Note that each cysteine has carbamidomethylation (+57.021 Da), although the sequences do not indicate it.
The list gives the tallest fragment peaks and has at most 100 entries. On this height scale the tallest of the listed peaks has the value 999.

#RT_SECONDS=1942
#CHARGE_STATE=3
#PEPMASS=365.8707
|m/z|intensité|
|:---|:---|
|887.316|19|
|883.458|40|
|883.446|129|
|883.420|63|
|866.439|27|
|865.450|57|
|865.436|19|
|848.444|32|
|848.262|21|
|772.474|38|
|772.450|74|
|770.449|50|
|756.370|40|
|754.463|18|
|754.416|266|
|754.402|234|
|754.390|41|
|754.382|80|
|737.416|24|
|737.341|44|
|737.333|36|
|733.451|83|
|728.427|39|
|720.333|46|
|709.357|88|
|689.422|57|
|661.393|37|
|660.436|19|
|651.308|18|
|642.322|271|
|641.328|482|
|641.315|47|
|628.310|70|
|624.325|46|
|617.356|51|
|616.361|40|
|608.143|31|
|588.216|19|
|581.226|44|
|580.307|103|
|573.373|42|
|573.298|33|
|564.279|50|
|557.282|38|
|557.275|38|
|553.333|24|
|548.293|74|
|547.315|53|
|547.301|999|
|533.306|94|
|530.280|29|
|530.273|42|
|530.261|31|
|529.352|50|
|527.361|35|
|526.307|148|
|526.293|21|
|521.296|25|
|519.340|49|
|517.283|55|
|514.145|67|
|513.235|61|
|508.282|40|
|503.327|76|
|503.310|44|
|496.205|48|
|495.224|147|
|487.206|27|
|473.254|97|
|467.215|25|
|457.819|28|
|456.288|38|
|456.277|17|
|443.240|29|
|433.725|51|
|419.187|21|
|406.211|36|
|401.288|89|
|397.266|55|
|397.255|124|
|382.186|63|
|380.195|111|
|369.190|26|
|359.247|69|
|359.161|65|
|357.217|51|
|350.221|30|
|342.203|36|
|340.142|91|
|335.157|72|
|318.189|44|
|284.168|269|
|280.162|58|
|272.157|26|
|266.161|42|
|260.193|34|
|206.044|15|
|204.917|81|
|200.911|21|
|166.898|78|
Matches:
  IVELDELHK (firm)
Mods: none
Theoretical neutral mass: 1094.5972 Da
Mass error: -6.3 ppm
Share of listed intensity explained: 20%
Backbone bonds with an ion: 6 of 8
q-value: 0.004
Protein match: Cyclodeaminase/cyclohydrolase domain-containing protein (NEF87_002880, A0ABY6HT52)
Neutral mass: 1094.590 Da
Peak assignments:
ion	m/z
y2-H2O	266.161
y2	284.168
b3	342.203
y6-NH3(2+)	369.190
y3	397.255
y7-NH3(2+)	433.725
y4-H2O	508.282
y4	526.293
y5	641.328
y6	754.416
y7-H2O	865.436
y7-NH3	866.439
y7	883.458

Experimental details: The biological source of the sample is Candidatus Lokiarchaeum ossiferum. For digestion, trypsin was used. MS instrument: timsTOF HT.